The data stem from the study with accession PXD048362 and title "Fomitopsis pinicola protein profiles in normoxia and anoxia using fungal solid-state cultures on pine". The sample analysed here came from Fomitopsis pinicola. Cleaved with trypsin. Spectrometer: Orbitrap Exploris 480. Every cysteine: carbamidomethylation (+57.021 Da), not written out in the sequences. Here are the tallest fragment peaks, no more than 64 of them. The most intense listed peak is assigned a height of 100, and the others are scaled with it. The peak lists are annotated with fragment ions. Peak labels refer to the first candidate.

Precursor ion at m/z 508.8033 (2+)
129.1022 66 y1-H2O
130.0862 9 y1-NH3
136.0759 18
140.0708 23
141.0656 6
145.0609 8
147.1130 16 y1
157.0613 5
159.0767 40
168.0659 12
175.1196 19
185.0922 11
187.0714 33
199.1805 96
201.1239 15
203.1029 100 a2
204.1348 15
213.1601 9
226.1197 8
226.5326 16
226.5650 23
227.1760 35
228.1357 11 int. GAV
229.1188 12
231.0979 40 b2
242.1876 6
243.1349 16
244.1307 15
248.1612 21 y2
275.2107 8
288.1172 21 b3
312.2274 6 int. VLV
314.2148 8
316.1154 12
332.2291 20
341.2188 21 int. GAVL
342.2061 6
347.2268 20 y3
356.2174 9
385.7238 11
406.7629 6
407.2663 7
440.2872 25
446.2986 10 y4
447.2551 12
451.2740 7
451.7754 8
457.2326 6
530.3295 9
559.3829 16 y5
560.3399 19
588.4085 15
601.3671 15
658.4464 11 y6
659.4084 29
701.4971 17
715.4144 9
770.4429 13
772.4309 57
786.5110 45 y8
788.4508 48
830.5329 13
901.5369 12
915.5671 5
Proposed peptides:
1. TEGAVLVVTK, 99%
Modifications: none; Formula: C45H81N11O15; Calculated mass: 1015.5914 Da; Precursor error: +0.7 ppm; Share of listed intensity explained: 33%; Bond coverage: 8 of 9; Order not fixed by the main ion series: T1-E2
Probably mixed in: SGVGNAELLR, charge 2, m/z 508.28; its peaks: b2 145.0609, y1 175.1196, b3 244.1307, y4 530.3295, y5 601.3671, y6 715.4144, y7 772.4309